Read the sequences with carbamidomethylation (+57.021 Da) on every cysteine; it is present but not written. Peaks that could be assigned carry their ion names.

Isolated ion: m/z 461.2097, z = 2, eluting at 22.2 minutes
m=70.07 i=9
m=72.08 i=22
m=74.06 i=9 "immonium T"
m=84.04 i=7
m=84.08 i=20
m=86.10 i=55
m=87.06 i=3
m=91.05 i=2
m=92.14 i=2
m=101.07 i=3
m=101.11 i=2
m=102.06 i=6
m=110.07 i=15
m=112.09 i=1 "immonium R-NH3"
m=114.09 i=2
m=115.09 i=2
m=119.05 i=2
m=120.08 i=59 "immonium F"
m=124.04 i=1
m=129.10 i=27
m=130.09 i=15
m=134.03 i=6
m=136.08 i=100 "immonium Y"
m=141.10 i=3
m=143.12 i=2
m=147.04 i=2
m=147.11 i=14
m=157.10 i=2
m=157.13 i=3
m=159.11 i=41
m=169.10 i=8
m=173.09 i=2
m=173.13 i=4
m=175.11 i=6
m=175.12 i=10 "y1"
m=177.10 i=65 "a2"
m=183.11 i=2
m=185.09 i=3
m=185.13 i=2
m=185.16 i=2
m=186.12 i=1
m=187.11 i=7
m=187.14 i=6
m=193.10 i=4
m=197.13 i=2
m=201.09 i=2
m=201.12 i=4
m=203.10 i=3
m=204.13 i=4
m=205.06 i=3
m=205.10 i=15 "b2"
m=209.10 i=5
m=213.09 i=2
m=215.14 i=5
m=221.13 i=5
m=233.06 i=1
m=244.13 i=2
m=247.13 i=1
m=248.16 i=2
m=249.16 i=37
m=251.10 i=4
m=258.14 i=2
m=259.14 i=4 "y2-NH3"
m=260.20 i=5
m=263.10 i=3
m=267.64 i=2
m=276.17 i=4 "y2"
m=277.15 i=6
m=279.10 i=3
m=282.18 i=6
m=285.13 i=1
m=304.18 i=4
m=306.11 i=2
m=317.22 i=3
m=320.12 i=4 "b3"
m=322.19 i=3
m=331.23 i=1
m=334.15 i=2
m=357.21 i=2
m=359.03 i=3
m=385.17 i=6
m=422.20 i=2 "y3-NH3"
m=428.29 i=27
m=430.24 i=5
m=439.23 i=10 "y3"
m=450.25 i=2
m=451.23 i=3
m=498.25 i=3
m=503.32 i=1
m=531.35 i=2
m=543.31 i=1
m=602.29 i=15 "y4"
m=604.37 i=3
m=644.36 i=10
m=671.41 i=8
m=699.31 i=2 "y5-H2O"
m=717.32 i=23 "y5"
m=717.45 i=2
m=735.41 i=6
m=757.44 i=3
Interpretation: GFDYYTR (fairly confident, 95%)
Calculated monoisotopic mass: 920.4028 Da; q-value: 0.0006; Protein: Histidine--tRNA ligase (hisS, B5Y8L3); Protein positions: 253-259; Precursor neutral mass: 920.405 Da; Order taken from the database: G1-F2

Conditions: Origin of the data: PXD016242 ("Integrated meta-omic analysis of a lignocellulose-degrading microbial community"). Experimental condition: organism: SEM1b microbial consortium (Ruminiclostridium thermocellum, Coprothermobacter proteolyticus, Methanothermobacter thermautotrophicus and others); material: cells from culture; medium: spruce cellulose medium; time: 23 h. Protease for the digest: trypsin. The instrument in this experiment was Q Exactive; ions were fragmented by HCD.